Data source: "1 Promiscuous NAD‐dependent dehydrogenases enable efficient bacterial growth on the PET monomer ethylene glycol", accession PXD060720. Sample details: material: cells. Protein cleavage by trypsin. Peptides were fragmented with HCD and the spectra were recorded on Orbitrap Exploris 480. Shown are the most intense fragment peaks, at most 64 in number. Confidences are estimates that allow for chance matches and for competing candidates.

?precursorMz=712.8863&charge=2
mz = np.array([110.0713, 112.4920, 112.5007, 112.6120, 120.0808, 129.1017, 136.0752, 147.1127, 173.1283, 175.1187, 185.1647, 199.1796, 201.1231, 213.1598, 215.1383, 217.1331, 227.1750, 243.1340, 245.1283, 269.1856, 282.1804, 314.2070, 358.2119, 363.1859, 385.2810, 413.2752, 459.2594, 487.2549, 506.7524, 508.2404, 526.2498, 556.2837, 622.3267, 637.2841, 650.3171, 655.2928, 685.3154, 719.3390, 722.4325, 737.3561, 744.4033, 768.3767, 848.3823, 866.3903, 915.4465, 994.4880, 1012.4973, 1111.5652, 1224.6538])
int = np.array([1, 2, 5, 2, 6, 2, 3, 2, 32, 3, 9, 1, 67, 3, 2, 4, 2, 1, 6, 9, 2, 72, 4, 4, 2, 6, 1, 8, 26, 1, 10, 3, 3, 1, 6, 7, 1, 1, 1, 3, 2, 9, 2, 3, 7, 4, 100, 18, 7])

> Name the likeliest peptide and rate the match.
SLIVPFLEYSEK
Posterior probability: 0.99

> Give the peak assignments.
* 120.0808 = imm F
* 129.1017 = y1-H2O
* 136.0752 = imm Y
* 147.1127 = y1
* 173.1283 = a2
* 185.1647 = internal IV-CO
* 199.1796 = internal LI-CO
* 201.1231 = b2
* 213.1598 = internal IV
* 215.1383 = internal LE-CO
* 217.1331 = internal PF-CO
* 227.1750 = internal LI
* 243.1340 = internal LE
* 245.1283 = internal PF
* 314.2070 = b3
* 358.2119 = internal PFL
* 363.1859 = y3
* 385.2810 = a4
* 413.2752 = b4
* 487.2549 = internal PFLE
* 506.7524 = y8^2
* 508.2404 = y4-H2O
* 526.2498 = y4
* 556.2837 = y9^2
* 637.2841 = y5-H2O
* 650.3171 = internal PFLEY
* 655.2928 = y5
* 768.3767 = y6
* 915.4465 = y7
* 994.4880 = y8-H2O
* 1012.4973 = y8
* 1111.5652 = y9
* 1224.6538 = y10

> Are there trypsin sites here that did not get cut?
No.

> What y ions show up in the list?
y1, y3, y4, y5, y6, y7, y8, y9 and y10.

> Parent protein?
Peptidyl-dipeptidase Dcp, Metallo peptidase, MEROPS family M03A (Pden_1944, A1B3E3), residues 217 to 228.